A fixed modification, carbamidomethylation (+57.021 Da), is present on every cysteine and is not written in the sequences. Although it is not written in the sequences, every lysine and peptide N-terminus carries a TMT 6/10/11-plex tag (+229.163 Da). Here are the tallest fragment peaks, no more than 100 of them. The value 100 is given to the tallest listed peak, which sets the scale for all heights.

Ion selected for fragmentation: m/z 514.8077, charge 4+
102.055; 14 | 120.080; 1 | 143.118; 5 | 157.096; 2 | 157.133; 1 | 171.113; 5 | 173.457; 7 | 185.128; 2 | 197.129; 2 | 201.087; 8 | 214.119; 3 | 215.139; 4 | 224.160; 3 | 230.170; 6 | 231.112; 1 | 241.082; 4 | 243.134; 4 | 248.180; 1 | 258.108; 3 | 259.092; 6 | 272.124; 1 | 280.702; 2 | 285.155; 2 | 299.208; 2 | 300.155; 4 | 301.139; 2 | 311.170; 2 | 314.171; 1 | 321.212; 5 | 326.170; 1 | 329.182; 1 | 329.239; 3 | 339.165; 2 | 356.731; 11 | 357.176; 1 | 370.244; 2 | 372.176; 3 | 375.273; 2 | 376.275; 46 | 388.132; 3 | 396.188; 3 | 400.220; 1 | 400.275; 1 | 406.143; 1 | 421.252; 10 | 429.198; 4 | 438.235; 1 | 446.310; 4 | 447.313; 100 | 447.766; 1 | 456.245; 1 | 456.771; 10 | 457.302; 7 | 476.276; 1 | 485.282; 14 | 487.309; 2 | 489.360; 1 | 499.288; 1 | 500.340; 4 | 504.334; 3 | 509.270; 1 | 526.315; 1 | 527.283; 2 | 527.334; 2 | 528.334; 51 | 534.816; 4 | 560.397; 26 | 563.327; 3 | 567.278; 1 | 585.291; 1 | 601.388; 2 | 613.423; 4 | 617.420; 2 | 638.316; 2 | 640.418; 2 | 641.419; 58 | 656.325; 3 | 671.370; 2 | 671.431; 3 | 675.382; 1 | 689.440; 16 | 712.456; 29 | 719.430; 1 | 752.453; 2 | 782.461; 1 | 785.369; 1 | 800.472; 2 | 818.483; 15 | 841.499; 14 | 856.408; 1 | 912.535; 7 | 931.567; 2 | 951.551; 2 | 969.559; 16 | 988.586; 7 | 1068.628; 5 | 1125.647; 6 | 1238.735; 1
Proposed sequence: VAGALAEAGVGLEEIAK
Certainty: 0.99
Mods: only the fixed ones | Elemental formula: C86[13C]8H160N20[15N]2O28 | Monoisotopic mass: 2055.1982 Da | Precursor mass error: +1.7 ppm | Protein: Triokinase/FMN cyclase (TKFC, Q3LXA3) | Location: 163-179 | Organism: Homo sapiens | Neutral mass: 2055.202 Da
Identified fragments: imm E 102.055; int(GL-CO) 143.118; int(GV) 157.096; int(AL-CO) 157.133; int(GL) 171.113; int(AL) 185.128; int(AE) 201.087; int(GVG) 214.119; int(LE-CO) 215.139; y2^2 224.160; tag ion 230.170; int(EE-H2O) 241.082; int(LE) 243.134; int(EAG) 258.108; int(EE) 259.092; int(AEA) 272.124; y3^2 280.702; int(AGVG) 285.155; int(GLE) 300.155; int(LAE) 314.171; b1 329.239; int(EAGV) 357.176; int(LEE) 372.176; y1 376.275; b2 400.275; int(GLEE) 429.198; y2 447.313; b3 457.302; a4 500.340; b4 528.334; y3 560.397; a5 613.423; b5 641.419; y4-H2O 671.431; y4 689.440; b6 712.456; y5 818.483; b7 841.499; b8 912.535; y6 931.567; b9-H2O 951.551; b9 969.559; y7 988.586; b10 1068.628; b11 1125.647; b12 1238.735

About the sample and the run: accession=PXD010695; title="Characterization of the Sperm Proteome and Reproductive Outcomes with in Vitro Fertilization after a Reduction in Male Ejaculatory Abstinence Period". Species sampled: Homo sapiens. Experimental condition: material: sperm from semen; clinical group: normal. Digest: trypsin. Spectra from Orbitrap Fusion, fragmentation method HCD.